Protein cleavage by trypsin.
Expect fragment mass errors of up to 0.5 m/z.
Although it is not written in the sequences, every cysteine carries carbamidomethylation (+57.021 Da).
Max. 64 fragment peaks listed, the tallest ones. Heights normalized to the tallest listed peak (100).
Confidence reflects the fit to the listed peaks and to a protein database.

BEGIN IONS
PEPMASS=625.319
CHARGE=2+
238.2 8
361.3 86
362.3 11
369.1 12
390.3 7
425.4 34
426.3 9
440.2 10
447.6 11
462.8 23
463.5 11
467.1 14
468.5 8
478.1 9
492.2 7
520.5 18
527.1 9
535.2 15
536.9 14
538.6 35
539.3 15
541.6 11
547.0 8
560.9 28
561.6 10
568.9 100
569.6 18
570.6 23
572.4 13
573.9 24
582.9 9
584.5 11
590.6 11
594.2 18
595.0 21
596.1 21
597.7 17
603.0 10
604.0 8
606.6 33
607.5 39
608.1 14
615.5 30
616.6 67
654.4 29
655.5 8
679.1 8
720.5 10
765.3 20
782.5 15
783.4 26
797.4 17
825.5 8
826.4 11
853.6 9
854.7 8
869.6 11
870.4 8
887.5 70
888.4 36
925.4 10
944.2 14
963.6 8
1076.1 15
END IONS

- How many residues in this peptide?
  Peptide length = 12 residues.

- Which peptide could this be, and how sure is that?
  1. LPDAAQGGDHLR	confident, 99%

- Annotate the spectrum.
  425.4 → y3
426.3 → y3+i
440.2 → a5
462.8 → y9(2+)
468.5 → b5
520.5 → y10(2+)
538.6 → b11(2+)
568.9 → y11(2+)
616.6 → parent-H2O(2+)
654.4 → y6
655.5 → y6+i
782.5 → y7
825.5 → b9
853.6 → y8